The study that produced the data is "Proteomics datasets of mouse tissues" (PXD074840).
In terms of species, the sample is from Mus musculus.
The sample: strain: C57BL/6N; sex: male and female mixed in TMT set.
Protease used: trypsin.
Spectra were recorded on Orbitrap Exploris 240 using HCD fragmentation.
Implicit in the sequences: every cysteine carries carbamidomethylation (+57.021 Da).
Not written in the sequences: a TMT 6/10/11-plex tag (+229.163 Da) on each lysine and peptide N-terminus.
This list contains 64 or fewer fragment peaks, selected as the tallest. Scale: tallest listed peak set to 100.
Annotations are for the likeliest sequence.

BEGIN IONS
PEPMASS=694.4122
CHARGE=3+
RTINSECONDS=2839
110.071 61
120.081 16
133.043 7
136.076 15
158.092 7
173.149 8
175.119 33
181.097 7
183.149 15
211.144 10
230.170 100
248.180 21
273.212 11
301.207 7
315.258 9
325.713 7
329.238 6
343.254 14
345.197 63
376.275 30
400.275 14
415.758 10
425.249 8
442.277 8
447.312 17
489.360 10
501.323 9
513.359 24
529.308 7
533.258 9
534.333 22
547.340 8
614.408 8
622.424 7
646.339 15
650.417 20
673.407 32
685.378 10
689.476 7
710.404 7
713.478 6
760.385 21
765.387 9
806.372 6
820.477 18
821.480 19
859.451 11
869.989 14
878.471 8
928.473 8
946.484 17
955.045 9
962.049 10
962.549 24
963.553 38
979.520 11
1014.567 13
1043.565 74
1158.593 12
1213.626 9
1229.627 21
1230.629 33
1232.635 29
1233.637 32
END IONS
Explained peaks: y1 +K = 376.275, y3 +GN = 547.340, y4 +Y = 710.404, y5²⁺ +K = 534.333, y12²⁺ = 869.989, b1 +I = 343.254, b2 +G = 400.275, b3 +T = 501.323, b4 +L = 614.408, b5 +V = 713.478, b8 +GED = 1014.567, a1 = 315.258, immonium Y = 136.076, whole tag = 230.170
Rank 1: IGTLVGEDKYGNK
Confidence in the match: probable, 90%
Bond coverage: 9 of 12
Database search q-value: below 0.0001
Observed mass: 2080.215 Da
Order taken from the database: G6-D8, G11-N12